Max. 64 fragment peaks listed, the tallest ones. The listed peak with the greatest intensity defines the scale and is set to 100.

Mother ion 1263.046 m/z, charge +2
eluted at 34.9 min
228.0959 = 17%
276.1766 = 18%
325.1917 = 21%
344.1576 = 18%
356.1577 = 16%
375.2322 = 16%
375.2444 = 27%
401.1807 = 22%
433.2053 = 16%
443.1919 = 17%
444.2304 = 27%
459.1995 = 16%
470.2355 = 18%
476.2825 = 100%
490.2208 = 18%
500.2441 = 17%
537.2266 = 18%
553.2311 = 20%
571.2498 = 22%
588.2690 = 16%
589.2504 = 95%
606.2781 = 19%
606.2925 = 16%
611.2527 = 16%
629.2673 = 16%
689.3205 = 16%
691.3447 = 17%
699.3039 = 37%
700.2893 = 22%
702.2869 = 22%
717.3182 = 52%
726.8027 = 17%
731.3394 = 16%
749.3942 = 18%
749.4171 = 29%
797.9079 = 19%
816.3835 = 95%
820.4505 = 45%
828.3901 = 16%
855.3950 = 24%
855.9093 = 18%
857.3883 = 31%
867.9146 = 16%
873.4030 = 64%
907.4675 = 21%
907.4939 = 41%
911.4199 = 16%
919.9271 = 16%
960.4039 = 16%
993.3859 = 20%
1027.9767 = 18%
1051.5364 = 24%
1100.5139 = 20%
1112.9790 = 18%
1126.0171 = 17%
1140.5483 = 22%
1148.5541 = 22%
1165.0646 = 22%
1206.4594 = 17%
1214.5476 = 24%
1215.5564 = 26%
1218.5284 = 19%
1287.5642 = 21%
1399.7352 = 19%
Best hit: ASASGSGAQVGGPIS(ph)S(ph)GSSASSVTVTR
Confidence in the match: 85%
Chemical formula: C94H163N31O46P2; Monoisotopic mass: 2524.0844 Da; Matched intensity: 52%; Cleavages seen: 12 of 26; Observed mass: 2524.077 Da; Order not fixed by the main ion series: A1-A8, G12-I14, G17-S18, S21-V23, V25-R27
Peak identities: 375.2322 y3 | 476.2825 y4 | 749.4171 y7 | 820.4505 y8 | 907.4939 y9 | 1051.5364 y11 | 1218.5284 y12 | 589.2504 b8 | 717.3182 b9 | 816.3835 b10 | 873.4030 b11 | 1140.5483 b14 | 1287.5642 y13-H3PO4 | 855.9093 y18-H3PO4(2+) | 919.9271 y19-H3PO4(2+) | 960.4039 y19-NH3(2+) | 356.1577 b5-H2O | 443.1919 b6-H2O | 571.2498 b8-H2O | 699.3039 b9-H2O | 700.2893 b9-NH3 | 855.3950 b11-H2O | 689.3205 a9 | 344.1576 int. SGAQ

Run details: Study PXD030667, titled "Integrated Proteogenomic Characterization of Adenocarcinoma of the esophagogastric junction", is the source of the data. Taxon: Homo sapiens. The proteins underwent trypsin digestion. Which instrument? autoflex.